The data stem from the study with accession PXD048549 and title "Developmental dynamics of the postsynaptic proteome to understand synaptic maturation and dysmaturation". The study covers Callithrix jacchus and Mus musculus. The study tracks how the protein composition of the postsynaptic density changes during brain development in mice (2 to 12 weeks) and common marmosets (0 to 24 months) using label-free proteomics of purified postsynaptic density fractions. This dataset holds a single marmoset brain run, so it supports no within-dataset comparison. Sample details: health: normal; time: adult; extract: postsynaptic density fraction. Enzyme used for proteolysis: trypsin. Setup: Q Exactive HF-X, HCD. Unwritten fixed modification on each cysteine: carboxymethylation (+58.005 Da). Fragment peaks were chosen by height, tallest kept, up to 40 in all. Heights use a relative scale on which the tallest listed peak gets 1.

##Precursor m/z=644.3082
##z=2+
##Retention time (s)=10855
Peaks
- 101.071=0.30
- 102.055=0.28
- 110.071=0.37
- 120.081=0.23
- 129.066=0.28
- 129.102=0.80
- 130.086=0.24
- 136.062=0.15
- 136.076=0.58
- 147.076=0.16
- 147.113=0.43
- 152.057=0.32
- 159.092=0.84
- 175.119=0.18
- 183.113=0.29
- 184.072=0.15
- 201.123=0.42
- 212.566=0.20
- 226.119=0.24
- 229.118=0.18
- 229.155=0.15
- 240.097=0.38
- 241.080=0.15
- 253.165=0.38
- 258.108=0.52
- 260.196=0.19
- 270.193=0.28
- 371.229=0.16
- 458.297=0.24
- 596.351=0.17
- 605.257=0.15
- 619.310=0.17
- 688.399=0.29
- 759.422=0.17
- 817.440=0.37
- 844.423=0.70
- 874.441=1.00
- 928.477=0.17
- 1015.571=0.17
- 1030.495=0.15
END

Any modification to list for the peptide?
No modification to report.

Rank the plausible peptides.
1. EQWPQCPTIK: 99%

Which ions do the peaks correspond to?
y1 at 147.113 | y2 at 260.196 | y4 at 458.297 | y5 at 619.310 | y7 at 844.423 | y8 at 1030.495 | b2 at 258.108 | y1-H2O at 129.102 | y1-NH3 at 130.086 | b2-H2O at 240.097 | b2-NH3 at 241.080 | a1 at 102.055 | imm(Q) at 101.071 | imm(W) at 159.092